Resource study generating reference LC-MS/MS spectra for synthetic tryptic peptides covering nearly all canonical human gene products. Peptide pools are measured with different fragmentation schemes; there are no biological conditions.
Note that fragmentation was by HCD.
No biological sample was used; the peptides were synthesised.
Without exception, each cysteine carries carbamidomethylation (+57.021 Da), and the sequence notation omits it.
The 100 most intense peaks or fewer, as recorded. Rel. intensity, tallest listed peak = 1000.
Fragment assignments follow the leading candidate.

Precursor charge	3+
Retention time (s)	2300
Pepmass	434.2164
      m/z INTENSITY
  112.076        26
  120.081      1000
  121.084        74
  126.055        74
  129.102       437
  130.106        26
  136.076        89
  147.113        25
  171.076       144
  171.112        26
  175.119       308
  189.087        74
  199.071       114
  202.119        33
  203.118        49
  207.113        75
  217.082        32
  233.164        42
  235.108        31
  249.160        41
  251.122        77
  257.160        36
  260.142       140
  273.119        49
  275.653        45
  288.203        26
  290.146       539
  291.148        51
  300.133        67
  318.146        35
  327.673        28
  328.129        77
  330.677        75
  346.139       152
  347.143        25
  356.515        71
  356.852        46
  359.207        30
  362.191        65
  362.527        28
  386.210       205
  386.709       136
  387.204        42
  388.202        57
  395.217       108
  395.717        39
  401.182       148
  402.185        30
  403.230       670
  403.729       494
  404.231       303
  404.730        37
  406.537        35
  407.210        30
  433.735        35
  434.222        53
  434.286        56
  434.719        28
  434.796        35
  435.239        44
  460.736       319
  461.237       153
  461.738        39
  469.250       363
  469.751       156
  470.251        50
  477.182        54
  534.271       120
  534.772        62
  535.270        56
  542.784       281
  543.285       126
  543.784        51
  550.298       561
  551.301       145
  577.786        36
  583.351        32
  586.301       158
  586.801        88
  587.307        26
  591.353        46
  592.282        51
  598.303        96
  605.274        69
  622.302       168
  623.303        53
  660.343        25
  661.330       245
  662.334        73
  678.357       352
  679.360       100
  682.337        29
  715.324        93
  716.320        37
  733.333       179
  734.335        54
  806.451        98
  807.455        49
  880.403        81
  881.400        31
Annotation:
immonium F 120.081
immonium F M+1 121.084
y1 175.119
a2 189.087
b2-18 199.071
y3^2 202.119
internal SF-28 207.113
b2 217.082
internal SF 235.108
internal KQ 257.160
internal MK 260.142
y2-17 273.119
y4^2 275.653
y2 290.146
y2 M+1 291.148
y5-18^2 330.677
b3-18 346.139
b3-18 M+1 347.143
y8^3 362.191
y8^3 M+1 362.527
internal MKQ 388.202
y6-17^2 395.217
y6-17^2 M+1 395.717
y3 403.230
internal KQF 404.231
internal FMK 407.210
y7-17^2 460.736
y7-17^2 M+1 461.237
y7-17^2 M+2 461.738
y7^2 469.250
y7^2 M+1 469.751
y7^2 M+2 470.251
b4-18 477.182
y8-17^2 534.271
y8-17^2 M+1 534.772
internal FMKQ 535.270
y8^2 542.784
y8^2 M+1 543.285
y8^2 M+2 543.784
y4 550.298
y4 M+1 551.301
y9-17^2 577.786
y9^2 586.301
y9^2 M+1 586.801
y9^2 M+2 587.307
b5-18 605.274
y5-18 660.343
y5-17 661.330
y5-17 M+1 662.334
y5 678.357
y5 M+1 679.360
b6-18 733.333
b6-18 M+1 734.335
y6 806.451
y6 M+1 807.455
b7-18 880.403
b7-18 M+1 881.400
Top hit: ESFMKQFIDR
Est. probability: 0.99
Modified residues: none; Elemental formula: C58H89N15O17S; Monoisotopic mass: 1299.6282 Da; Precursor neutral mass: 1299.627 Da; Stretches of unproven order: none